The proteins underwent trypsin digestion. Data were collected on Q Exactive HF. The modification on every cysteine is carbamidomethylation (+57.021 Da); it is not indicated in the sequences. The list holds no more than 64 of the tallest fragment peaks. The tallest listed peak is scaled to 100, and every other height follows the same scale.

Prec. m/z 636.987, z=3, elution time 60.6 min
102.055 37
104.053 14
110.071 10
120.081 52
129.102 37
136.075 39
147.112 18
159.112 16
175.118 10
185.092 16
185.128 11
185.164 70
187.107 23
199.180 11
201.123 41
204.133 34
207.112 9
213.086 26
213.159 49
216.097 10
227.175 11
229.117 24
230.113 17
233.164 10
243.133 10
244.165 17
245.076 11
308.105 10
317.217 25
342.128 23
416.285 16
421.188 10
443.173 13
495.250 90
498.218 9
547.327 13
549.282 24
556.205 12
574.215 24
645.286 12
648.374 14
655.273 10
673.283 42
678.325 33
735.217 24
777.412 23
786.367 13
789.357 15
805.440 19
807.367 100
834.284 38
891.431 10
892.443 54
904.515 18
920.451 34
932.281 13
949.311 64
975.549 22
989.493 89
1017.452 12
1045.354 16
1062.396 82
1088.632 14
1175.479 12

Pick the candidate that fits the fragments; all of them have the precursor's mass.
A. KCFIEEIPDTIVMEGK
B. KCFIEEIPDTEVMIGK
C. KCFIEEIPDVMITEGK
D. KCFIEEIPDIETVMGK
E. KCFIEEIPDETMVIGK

Answer: E

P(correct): 0.99
Ion assignments:
- 102.055: imm E
- 104.053: imm M
- 120.081: imm F
- 129.102: y1-H2O+
- 147.112: y1+
- 159.112: y3++
- 185.092: internal PD-CO
- 185.164: internal VI-CO
- 187.107: y2-NH3+
- 204.133: y2+
- 213.086: internal PD
- 213.159: internal VI
- 243.133: internal IE
- 245.076: internal DE
- 308.105: internal CF
- 317.217: y3+
- 342.128: internal PDE
- 416.285: y4+
- 421.188: internal CFI
- 443.173: internal PDET
- 495.250: y9++
- 547.327: y5+
- 549.282: b4+
- 574.215: internal PDETM
- 648.374: y6+
- 673.283: internal PDETMV
- 678.325: b5+
- 777.412: y7+
- 789.357: b6-H2O+
- 807.367: b6+
- 892.443: y8+
- 920.451: b7+
- 989.493: y9+